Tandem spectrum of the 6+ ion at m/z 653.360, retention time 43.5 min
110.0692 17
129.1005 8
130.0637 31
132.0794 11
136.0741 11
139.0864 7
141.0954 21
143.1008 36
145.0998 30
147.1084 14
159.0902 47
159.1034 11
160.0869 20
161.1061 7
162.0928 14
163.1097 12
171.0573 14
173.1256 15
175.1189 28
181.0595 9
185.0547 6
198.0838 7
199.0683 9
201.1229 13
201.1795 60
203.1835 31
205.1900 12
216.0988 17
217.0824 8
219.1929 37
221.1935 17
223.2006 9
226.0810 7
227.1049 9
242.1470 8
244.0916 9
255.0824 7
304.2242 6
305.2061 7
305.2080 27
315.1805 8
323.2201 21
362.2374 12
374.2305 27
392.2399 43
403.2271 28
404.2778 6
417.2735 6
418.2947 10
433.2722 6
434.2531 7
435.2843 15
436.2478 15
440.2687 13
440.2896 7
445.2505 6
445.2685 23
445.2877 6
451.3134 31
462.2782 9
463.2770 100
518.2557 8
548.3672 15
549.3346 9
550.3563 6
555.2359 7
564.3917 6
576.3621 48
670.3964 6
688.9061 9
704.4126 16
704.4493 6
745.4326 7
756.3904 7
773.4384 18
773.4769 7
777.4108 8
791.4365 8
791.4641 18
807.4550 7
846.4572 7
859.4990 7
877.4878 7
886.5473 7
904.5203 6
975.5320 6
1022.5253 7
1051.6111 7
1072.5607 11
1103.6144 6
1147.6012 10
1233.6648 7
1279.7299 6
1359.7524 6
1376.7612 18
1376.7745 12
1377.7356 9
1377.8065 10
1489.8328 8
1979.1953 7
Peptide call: [iTRAQ8plex]-SALQSINEWASQTTDGK[iTRAQ8plex]LPEVTK[iTRAQ8plex]DVER [99%]
Modifications: an iTRAQ 8-plex tag on the N-terminus, an iTRAQ 8-plex tag on K17 and an iTRAQ 8-plex tag on K23
Elemental formula: C149[13C]21H280N45[15N]3O56
Protein: Serpin H1 (Serpinh1, P19324)
Protein positions: 167-193
Neutral mass: 3914.116 Da
Matched peaks: immonium W = 159.0902 | y1 = 175.1189 | b1 = 392.2399 | y3 = 403.2271 | a2 = 435.2843 | b2-H2O = 445.2685 | b2 = 463.2770 | y4 = 518.2557 | a3 = 548.3672 | b3 = 576.3621 | b4 = 704.4126 | y10^2 = 745.4326 | b5-H2O = 773.4384 | b5 = 791.4641 | b6-H2O = 886.5473 | y6 = 1051.6111 | y8 = 1279.7299 | y9-NH3 = 1359.7524 | y9 = 1376.7745 | y10 = 1489.8328 | y12 = 1979.1953

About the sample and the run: Taxonomy: Mus musculus. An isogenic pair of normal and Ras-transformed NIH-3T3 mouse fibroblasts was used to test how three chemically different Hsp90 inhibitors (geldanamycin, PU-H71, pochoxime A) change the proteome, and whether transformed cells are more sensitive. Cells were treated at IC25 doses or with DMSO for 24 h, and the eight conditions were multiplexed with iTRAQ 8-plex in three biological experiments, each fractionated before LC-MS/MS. Conditions of this sample: material: cultured fibroblast cells; time: 24 h treatment; medium: DMEM with 10% fetal bovine serum; mixed in run: normal NIH-3T3 and Ras-transformed NIH-3T3 cells treated with vehicle (DMSO), geldanamycin, PU-H71 or pochoxime A. The proteins were cleaved with trypsin. Acquired on TripleTOF 5600.